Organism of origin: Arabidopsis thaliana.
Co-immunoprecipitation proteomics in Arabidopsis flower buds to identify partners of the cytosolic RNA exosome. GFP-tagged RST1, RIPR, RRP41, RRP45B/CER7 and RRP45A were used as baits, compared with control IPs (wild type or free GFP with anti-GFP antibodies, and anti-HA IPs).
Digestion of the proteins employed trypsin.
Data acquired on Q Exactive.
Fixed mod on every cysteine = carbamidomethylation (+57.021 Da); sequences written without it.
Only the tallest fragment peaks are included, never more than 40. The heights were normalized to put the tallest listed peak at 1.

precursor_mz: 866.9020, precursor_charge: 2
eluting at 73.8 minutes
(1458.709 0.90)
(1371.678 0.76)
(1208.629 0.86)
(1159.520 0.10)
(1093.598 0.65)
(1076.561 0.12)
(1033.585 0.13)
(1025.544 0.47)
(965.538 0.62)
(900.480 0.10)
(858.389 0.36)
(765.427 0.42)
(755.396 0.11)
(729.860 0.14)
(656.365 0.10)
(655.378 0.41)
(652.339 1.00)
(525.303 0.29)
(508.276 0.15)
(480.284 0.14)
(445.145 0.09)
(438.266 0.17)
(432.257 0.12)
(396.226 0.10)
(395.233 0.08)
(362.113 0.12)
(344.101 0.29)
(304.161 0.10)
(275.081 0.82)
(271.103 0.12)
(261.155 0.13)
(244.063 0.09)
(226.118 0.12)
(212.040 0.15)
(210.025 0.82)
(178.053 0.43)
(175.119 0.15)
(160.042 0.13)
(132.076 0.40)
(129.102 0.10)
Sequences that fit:
1) NCSYDQVTIGYKER (0.99)
PTMs: only the fixed ones; Precursor mass error: +0.5 ppm; Bond coverage: 10 of 13; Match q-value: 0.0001; Measured neutral mass: 1731.789 Da; Stretches of unproven order: N1-C2, V7-T8, G10-Y11
Peak labels:
y5+ 652.34
y12+ 1458.71
y10+ 1208.63
b2+ 275.08
y11+ 1371.68
y9+ 1093.60
y8+ 965.54
y6+ 765.43
p-NH3++ 858.39
b3-H2O+ 344.10
y1+ 175.12
y12++ 729.86
y9-NH3+ 1076.56
b3+ 362.11
y3+ 432.26
y2+ 304.16